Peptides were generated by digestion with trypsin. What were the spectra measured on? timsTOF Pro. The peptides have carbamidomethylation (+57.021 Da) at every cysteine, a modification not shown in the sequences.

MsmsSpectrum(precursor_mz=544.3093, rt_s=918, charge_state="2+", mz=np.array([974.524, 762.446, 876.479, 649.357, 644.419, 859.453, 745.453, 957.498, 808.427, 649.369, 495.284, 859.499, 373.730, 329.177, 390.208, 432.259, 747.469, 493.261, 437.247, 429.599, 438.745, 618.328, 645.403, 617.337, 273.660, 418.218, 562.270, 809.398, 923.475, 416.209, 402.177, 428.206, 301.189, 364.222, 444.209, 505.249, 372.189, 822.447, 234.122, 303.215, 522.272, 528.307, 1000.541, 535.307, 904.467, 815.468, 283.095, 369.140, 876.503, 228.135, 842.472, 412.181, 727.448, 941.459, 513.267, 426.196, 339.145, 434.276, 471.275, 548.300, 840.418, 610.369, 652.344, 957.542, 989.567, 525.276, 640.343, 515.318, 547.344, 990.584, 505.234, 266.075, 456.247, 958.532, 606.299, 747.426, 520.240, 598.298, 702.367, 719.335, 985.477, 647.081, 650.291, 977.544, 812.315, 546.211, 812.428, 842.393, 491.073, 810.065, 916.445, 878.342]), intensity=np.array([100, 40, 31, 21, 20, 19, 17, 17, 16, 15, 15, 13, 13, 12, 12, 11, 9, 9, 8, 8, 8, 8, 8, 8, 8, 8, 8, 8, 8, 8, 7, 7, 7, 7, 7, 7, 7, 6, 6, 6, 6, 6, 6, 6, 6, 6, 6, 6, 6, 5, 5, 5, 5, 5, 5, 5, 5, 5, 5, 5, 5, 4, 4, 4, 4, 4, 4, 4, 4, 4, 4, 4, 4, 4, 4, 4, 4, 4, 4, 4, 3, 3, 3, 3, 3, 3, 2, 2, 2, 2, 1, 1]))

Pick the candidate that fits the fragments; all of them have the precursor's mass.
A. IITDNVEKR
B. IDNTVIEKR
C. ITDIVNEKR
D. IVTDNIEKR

The answer is IDNTVIEKR, option B. Number of matched b and y ions: 3 for A, 7 for B, 4 for C and 3 for D.

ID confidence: near certain, 99%
Fragment matches: 303.22 (y2), 364.22 (y6-H2O++), 426.20 (b4-H2O), 432.26 (y3), 444.21 (b4), 525.28 (b5-H2O), 528.31 (y4-NH3), 535.31 (prec-H2O++), 644.42 (y5), 727.45 (y6-H2O), 745.45 (y6), 842.47 (y7-NH3), 859.50 (y7), 957.50 (y8-NH3), 974.52 (y8)